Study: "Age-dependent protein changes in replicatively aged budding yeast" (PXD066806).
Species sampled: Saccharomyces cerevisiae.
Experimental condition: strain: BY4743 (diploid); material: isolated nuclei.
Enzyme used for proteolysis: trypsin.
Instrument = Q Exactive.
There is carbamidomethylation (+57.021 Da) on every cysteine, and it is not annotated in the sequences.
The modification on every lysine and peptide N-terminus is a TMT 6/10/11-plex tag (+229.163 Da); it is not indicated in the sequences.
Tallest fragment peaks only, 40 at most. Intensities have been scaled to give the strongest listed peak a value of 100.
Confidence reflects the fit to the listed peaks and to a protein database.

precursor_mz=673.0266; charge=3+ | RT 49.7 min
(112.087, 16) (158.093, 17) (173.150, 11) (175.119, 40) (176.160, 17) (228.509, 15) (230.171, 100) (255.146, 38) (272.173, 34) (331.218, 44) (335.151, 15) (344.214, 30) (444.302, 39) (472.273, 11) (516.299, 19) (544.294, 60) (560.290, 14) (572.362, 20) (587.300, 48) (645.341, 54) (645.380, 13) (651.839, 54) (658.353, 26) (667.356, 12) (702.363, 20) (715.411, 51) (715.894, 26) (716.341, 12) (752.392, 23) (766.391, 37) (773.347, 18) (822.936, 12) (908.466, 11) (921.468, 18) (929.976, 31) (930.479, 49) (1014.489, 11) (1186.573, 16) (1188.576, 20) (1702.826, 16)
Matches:
1) NQDENKDTQLTPR | secure
Mods: only the fixed ones | Chemical formula: C78[13C]8H143N23[15N]2O30 | Precursor error: -3.1 ppm | Bonds covered: 10 of 12 | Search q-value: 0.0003 | Residues the ladder does not order: N5-D7
Matched peaks:
230.17: tag ion
651.84: b_7²⁺
715.41: y_6
587.30: b_3
175.12: y_1
255.15: y_2-NH3
766.39: b_9²⁺
272.17: y_2
344.21: b_1
715.89: y_10²⁺
702.36: b_8²⁺
158.09: y_1-NH3
112.09: immonium R-NH3
667.36: prec-NH3³⁺
716.34: b_4
822.94: b_10²⁺
472.27: b_2